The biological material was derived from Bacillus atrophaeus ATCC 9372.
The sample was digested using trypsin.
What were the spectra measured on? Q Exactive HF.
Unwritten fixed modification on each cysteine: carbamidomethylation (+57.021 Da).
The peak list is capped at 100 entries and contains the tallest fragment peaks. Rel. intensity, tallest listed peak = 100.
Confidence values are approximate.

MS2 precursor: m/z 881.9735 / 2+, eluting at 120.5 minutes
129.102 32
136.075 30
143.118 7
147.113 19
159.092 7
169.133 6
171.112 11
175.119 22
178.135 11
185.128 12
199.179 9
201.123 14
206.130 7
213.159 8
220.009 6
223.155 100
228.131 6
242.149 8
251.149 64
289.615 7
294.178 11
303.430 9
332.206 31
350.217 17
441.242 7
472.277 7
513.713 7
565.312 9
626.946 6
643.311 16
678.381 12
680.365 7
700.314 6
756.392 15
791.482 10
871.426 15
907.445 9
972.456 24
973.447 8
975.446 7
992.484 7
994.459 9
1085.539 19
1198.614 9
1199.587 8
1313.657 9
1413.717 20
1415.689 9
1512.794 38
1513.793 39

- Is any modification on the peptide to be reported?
  No, nothing to report.

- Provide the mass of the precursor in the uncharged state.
  Taking the proton mass 1.00728 off the m/z and then multiplying by 2 gives 1761.932 Da.

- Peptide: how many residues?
  The peptide is 15 residues long.

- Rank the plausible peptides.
  HIVTNLITDISDFFK (confident, 99%)

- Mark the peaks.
  129.102: y1-H2O; 147.113: y1; 201.123: VT internal; 213.159: IV internal; 223.155: a2; 228.131: NL internal; 251.149: b2; 294.178: y2; 332.206: b3-H2O; 350.217: b3; 441.242: y3; 565.312: b5; 643.311: y5; 678.381: b6; 756.392: y6; 791.482: b7; 871.426: y7; 972.456: y8; 1085.539: y9; 1198.614: y10; 1413.717: y12; 1512.794: y13; 1513.793: y13+i

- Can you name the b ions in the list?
  b2, b3, b5, b6 and b7.

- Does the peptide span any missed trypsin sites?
  Count: 0.